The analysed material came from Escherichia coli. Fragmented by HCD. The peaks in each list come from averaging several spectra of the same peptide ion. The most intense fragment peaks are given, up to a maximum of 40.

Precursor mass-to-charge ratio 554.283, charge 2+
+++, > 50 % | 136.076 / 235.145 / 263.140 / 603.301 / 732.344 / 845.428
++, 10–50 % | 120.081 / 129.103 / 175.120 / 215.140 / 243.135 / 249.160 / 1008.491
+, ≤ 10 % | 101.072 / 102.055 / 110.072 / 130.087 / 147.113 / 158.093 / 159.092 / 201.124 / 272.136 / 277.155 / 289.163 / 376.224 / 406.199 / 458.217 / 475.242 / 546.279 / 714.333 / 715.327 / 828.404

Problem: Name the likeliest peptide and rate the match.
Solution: VYIEGAWNR, confident, 99%

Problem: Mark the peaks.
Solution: 102.055 (imm(E)); 136.076 (imm(Y)); 158.093 (y1-NH3); 159.092 (imm(W)); 175.120 (y1); 215.140 (internal IE-CO); 235.145 (a2); 243.135 (internal IE); 249.160 (internal YI-CO); 263.140 (b2); 272.136 (y2-NH3); 277.155 (internal YI); 289.163 (y2); 376.224 (b3); 406.199 (internal YIE); 458.217 (y3-NH3); 475.242 (y3); 546.279 (y4); 603.301 (y5); 714.333 (y6-H2O); 715.327 (y6-H2O iso1); 732.344 (y6); 828.404 (y7-NH3); 845.428 (y7); 1008.491 (y8)

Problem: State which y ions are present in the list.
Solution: y1, y2, y3, y4, y5, y6, y7 and y8.

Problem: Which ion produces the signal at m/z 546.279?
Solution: The peak at m/z 546.279 is assigned to y4, which represents the last 4 residues (AWNR), charge 1+.